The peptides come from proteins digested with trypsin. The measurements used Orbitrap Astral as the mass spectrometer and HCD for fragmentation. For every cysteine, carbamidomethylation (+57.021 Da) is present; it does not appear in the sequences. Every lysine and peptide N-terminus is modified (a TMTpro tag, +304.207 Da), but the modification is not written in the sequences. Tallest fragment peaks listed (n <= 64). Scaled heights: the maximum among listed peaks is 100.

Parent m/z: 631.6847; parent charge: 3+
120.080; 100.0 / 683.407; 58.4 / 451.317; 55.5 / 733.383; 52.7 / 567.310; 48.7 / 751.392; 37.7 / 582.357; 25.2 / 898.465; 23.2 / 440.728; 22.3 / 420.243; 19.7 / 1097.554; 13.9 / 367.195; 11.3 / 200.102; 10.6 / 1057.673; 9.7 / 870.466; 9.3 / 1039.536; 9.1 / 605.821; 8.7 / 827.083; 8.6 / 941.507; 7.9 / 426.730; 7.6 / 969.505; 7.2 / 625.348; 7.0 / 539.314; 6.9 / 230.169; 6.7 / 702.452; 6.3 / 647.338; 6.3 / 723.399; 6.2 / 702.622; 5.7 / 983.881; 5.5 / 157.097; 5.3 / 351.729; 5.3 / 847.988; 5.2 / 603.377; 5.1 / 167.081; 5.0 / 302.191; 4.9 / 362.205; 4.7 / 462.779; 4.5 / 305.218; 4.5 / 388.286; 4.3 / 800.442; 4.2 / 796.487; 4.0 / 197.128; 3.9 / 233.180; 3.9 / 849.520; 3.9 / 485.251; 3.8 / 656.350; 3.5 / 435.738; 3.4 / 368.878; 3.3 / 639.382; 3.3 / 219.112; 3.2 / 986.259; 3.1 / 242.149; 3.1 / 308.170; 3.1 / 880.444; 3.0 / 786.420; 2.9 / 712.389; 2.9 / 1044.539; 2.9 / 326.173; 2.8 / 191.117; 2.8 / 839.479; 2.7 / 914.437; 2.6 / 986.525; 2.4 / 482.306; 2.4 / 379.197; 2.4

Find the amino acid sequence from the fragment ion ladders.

A precursor at m/z 631.6847 with charge 3+ means a neutral mass of 1892.032 Da.

y ions in order from the C-terminus, measured from water plus a proton (19.018):
y1 451.317: +432.299 = K(+304.21)
y2 582.357: +131.040 = M
y3 683.407: +101.050 = T
y4 796.487: +113.080 = L/I
Whole peptide (MH+) minus the last y ion: 1096.55 = a stretch that the mass alone does not identify

b ladder (N-terminus first), start = proton (1.007):
b1 420.243: +419.236 = D with the terminal +304.21
b2 567.310: +147.067 = F
b4 751.392: +184.082 = possibly P + S
b5 898.465: +147.073 = F
b6 969.505: +71.040 = A
b7 1097.554: +128.049 = Q

From these steps alone: DF(184.082 Da)FAQLTMK. Mass does not tell L from I, so L stands for either.

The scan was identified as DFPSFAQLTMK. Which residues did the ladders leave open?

184.082: PS, 184.085 by calculation
Whole peptide: calculated 1892.036 Da, measured 1892.032.

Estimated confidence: 0.99
Assignments: 120.08 [imm. F], 683.41 [y3], 451.32 [y1], 733.38 [b4-H2O], 567.31 [b2], 751.39 [b4], 582.36 [y2], 898.47 [b5], 420.24 [b1], 1097.55 [b7], 200.10 [int. AQ], 870.47 [a5], 941.51 [a6], 969.51 [b6], 539.31 [a2], 723.40 [a4], 462.78 [y5++], 796.49 [y4], 219.11 [int. FA], 242.15 [int. QL], 880.44 [b5-H2O], 191.12 [int. FA-CO]